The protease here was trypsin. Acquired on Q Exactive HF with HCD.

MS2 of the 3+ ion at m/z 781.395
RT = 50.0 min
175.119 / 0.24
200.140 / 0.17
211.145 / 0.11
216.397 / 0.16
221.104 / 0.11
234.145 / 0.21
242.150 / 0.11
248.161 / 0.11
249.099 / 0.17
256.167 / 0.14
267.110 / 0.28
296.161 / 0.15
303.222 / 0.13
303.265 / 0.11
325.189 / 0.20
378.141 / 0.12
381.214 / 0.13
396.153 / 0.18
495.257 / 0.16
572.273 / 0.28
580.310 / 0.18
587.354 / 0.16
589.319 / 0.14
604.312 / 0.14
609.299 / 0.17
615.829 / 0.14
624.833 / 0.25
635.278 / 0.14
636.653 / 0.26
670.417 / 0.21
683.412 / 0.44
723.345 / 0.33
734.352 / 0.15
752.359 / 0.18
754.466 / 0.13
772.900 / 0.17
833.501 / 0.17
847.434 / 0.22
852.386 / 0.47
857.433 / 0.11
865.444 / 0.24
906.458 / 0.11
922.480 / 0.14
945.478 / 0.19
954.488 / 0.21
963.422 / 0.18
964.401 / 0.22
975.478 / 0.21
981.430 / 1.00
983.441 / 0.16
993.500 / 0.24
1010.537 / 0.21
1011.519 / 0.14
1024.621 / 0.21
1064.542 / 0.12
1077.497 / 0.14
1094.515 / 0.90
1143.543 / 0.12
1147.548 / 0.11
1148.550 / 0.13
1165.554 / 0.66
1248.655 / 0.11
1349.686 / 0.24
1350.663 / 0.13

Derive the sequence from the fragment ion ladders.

Precursor m/z 781.395 at 3+ works out to 2341.163 Da neutral mass.

y ions in order from the C-terminus, measured from water plus a proton (19.018):
y2 234.145: +215.127 = a gap that fits K + S (order open)
y3 381.214: +147.069 = F
y4 495.257: +114.043 = N
y5 609.299: +114.042 = N
y6 723.345: +114.046 = N
y7 852.386: +129.041 = E
y8 981.430: +129.044 = E
y9 1094.515: +113.085 = L/I
y10 1165.554: +71.039 = A
Gap from the last y ion to MH+: 1176.62 = a gap that this step does not resolve

b ladder, read from the N-terminal end, beginning with a proton (1.007):
b2 267.110: +266.103 = a gap that fits E + H (order open)
b3 396.153: +129.043 = E
b(n) 752.359: +356.206 = a gap that this step does not resolve
b(n) 865.444: +113.085 = L/I
b(n) 993.500: +128.056 = Q
b(n) 1248.655: +255.155 = a gap that fits R + V (order open)

b 993.500 plus y 1165.554 differs from the neutral mass plus two protons by 184.12 = a gap that fits A + L/I (order open)

That gives {266.103}E{356.206}LQ{184.12}ALEENNNF{215.127}; these steps do not settle the rest. Leu and Ile weigh the same, so both are written L.

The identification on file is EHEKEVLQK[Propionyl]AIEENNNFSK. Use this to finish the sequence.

- EH: calculated 266.102, observed 266.103
- KEV: calculated 356.206, observed 356.206
- K[Propionyl]: calculated 184.121, observed 184.12
- SK: calculated 215.127, observed 215.127
The whole peptide comes to 2341.155 Da, against 2341.163 measured.

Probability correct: 90%
Interpreted peaks:
m/z 234.145: y2
m/z 381.214: y3
m/z 495.257: y4
m/z 609.299: y5
m/z 723.345: y6
m/z 852.386: y7
m/z 981.430: y8
m/z 1094.515: y9
m/z 1165.554: y10
m/z 267.110: b2
m/z 396.153: b3
m/z 752.359: b6
m/z 865.444: b7
m/z 993.500: b8
m/z 589.319: b9^2+
m/z 1248.655: b10
m/z 624.833: b10^2+
m/z 963.422: y8-18
m/z 964.401: y8-17
m/z 1077.497: y9-17
m/z 1147.548: y10-18
m/z 249.099: b2-18
m/z 378.141: b3-18
m/z 635.278: b5-18
m/z 734.352: b6-18
m/z 847.434: b7-18
m/z 580.310: b9-18^2+
m/z 615.829: b10-18^2+
m/z 242.150: internal LQ
m/z 256.167: internal K[Propionyl]A
m/z 1148.550: y10-18 iso1